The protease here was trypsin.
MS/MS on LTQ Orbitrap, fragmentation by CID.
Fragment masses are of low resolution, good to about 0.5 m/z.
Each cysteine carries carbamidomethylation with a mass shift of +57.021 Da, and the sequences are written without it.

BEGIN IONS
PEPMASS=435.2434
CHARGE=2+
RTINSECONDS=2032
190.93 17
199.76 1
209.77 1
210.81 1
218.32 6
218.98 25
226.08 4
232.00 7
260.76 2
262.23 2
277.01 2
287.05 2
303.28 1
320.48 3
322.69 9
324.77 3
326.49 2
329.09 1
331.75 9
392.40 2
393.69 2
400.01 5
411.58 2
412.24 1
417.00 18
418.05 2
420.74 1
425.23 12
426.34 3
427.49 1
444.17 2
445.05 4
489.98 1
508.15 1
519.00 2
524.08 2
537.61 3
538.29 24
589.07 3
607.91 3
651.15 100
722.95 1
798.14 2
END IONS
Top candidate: FIAIYDK
Est. probability: 80%
Close rivals: FAIIYDK - 10%
Two adjacent residues could be the other way round.
Measured neutral mass: 868.472 Da
Annotated peaks, assuming the first:
  331.75 b3
  417.00 a4
  425.23 y3
  426.34 y3 M+1
  445.05 b4
  538.29 y4